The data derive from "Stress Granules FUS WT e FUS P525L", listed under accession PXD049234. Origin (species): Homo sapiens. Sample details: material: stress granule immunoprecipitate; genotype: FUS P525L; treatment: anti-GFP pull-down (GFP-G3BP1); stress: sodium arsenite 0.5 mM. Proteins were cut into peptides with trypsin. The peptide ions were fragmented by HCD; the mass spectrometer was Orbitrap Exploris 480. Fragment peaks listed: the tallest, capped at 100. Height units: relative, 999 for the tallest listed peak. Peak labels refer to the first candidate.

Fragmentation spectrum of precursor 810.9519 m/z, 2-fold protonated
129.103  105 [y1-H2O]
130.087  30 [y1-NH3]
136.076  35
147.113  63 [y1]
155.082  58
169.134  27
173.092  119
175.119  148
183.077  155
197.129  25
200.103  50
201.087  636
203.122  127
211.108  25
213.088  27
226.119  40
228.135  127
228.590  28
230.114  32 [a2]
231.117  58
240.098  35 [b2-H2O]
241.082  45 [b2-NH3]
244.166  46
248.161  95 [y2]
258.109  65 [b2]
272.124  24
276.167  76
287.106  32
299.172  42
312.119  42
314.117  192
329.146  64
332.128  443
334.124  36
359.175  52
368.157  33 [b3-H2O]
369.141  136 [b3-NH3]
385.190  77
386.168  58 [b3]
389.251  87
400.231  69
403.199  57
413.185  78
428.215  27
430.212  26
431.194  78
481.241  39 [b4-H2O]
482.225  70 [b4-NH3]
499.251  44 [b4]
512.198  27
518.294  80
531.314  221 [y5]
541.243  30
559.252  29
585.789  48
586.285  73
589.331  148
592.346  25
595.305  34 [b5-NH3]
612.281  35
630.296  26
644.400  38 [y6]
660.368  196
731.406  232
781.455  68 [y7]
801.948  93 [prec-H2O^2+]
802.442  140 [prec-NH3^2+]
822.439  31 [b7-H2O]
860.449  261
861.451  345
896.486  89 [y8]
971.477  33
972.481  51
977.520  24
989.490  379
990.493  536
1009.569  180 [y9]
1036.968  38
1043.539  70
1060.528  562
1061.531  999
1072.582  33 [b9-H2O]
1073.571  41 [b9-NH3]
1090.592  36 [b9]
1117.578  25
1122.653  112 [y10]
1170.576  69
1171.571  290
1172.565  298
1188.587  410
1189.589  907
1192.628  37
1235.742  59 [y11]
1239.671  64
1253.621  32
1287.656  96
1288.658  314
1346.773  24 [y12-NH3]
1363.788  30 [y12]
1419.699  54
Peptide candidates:
1. QEQLILDHLPSVTK [firm, 99%]
Monoisotopic mass: 1619.8883 Da
Precursor mass error: +0.6 ppm
From protein: A-kinase anchor protein 9 (AKAP9, Q99996)
Protein positions: 1067-1080
Organism: Homo sapiens
Observed mass: 1619.889 Da
Likely co-fragmented peptide: EAMVQAEEAAAEITR [z=2] - y1 175.119, b2 201.087, y2 276.167, b3 332.128, y3 389.251, b4 431.194, y4 518.294, b5 559.252, y5 589.331, b6 630.296, y6 660.368, y7 731.406, y8 860.449, y9 989.490, y10 1060.528, y11 1188.587, y12 1287.656